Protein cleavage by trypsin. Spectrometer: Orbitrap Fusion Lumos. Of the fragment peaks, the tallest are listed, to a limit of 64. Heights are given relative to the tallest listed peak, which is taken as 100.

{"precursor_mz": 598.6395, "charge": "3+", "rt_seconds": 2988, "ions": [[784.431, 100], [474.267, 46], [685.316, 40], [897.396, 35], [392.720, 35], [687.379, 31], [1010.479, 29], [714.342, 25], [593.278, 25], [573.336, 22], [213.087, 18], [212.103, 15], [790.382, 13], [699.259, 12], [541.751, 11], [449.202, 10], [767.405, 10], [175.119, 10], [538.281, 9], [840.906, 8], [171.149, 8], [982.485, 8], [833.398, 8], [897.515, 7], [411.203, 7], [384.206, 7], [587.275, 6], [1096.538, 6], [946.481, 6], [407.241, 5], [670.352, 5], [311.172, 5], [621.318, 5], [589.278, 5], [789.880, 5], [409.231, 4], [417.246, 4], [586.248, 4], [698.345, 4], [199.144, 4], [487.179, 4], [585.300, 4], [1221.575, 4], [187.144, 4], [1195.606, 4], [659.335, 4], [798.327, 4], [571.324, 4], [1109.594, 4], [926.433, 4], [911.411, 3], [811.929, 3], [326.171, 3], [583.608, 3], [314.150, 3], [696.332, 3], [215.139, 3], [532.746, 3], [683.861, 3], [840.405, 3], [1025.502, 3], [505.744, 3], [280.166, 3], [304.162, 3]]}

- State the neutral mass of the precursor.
  1792.897 Da, from (m/z − 1.00728) × 3.

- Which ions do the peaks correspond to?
  175.119: y1+, 304.162: y2+, 417.246: y3+, 474.267: y4+, 573.336: y5+, 687.379: y6+, 784.431: y7+, 392.720: y7++, 897.515: y8+, 1109.594: y10+, 199.144: b2+, 407.241: b4+, 538.281: b5+, 685.316: b6+, 897.396: b8+, 449.202: b8++, 1010.479: b9+, 505.744: b9++, 1221.575: b11+, 670.352: y6-NH3+, 767.405: y7-NH3+, 384.206: y7-NH3++, 789.880: y14-NH3++, 621.318: b6-CH4SO+, 833.398: b8-CH4SO+, 946.481: b9-CH4SO+, 171.149: a2+, 982.485: a9+, 212.103: internal PN, 213.087: internal PD, 311.172: internal PNV, 326.171: internal PDL, 487.179: internal AHMM[Oxidation]

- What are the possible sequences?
  VVAHMM[Oxidation]PDLPNVGLER
Reliability: 95%
Alternative assignments: none close

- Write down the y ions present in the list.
  y1, y2, y3, y4, y5, y6, y7, y8 and y10.

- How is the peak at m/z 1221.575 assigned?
  mz=1221.575; ion=b11+; description=the first 11 residues (VVAHMMPDLPN), charge 1+

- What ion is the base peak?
  m/z 784.431 = y7+; the last 7 residues (PNVGLER), charge 1+.